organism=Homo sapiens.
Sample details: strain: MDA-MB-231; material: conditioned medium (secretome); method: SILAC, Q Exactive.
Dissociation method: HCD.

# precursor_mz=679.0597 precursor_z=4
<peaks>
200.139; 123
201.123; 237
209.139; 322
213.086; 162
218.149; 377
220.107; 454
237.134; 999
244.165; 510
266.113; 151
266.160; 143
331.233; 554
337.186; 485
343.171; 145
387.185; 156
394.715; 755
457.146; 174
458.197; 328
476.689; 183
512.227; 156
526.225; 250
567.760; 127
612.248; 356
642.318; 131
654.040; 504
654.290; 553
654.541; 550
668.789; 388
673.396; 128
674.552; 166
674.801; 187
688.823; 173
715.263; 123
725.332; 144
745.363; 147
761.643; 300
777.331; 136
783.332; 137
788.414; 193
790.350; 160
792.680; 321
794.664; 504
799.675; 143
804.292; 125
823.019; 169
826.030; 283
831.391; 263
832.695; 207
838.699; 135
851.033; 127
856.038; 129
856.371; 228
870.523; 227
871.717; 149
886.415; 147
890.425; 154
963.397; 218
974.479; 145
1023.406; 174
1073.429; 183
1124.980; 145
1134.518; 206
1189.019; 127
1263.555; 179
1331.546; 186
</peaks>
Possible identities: {"KVHTEC(cam)C(cam)HGDLLEC(cam)ADDRADLAK": "99%"}
Modified residues: carbamidomethylation on C6, carbamidomethylation on C7 and carbamidomethylation on C14
Error: +1.6 ppm
Matched intensity: 33%
Species: Homo sapiens
Measured neutral mass: 2712.210 Da
Residues the ladder does not order: K1-C7, G9-D10, A15-D16, R18-D20
Identified fragments: 200.139 -> y2-H2O+ | 201.123 -> y2-NH3+ | 218.149 -> y2+ | 331.233 -> y3+ | 343.171 -> int(DRA) | 394.715 -> y7++ | 458.197 -> b7++ | 567.760 -> y10++ | 673.396 -> y6+ | 674.552 -> precursor-H2O++++ | 674.801 -> precursor-NH3++++ | 688.823 -> y12++ | 745.363 -> y13++ | 788.414 -> y7+ | 790.350 -> b13++ | 831.391 -> y15++ | 832.695 -> b21+++ | 856.371 -> b22+++ | 886.415 -> y8-NH3+ | 963.397 -> b16++ | 974.479 -> y9+ | 1134.518 -> y10+ | 1263.555 -> y11+